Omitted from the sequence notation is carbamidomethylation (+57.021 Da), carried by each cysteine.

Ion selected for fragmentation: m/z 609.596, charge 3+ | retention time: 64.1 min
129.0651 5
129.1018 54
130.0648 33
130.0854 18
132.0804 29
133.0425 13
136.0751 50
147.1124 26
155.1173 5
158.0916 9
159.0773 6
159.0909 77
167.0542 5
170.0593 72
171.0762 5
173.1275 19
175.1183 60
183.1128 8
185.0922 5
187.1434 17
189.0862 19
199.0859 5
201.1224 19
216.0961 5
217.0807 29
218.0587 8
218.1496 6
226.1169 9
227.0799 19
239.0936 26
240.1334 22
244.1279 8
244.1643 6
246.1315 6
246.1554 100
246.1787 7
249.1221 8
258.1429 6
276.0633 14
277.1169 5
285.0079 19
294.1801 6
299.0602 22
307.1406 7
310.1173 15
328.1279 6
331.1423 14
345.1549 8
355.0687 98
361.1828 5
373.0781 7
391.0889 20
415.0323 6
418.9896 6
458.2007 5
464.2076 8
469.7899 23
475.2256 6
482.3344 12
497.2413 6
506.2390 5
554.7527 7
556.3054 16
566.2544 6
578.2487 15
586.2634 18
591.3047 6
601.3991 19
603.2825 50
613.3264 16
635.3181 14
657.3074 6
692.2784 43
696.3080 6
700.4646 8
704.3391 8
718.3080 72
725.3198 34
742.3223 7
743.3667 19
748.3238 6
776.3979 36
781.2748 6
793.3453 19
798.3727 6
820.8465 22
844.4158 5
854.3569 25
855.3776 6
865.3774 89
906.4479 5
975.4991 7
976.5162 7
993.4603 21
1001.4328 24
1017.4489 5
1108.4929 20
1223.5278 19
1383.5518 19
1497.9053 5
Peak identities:
- imm. C(cam), 133.0425
- y1-NH3, 158.0916
- imm. W, 159.0909
- y1, 175.1183
- int(GTV-H2O), 240.1334
- y2, 246.1554
- int(GTV), 258.1429
- b3, 345.1549
- y3, 361.1828
- int(CDD), 391.0889
- y4-NH3, 458.2007
- y4, 475.2256
- y8(2+), 497.2413
- y9(2+), 554.7527
- y5-NH3, 586.2634
- y5, 603.2825
- y11(2+), 692.2784
- y6, 718.3080
- y14(2+), 820.8465
- y7, 865.3774
- y8, 993.4603
- y9, 1108.4929
- y10, 1223.5278
- y11, 1383.5518
Putative peptide: WGTVCDDKFDQNDAR
Confidence in the match: near certain, 99%
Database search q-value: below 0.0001 | Neutral mass: 1825.766 Da

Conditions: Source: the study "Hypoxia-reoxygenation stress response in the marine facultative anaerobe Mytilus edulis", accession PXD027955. Sample from Mytilus edulis. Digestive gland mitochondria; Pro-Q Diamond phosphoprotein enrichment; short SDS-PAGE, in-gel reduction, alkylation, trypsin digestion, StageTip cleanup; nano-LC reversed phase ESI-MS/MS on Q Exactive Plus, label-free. The sample: material: digestive gland mitochondria; extract: phosphoprotein enrichment; treatment: normoxic control. The enzyme used for digestion was trypsin.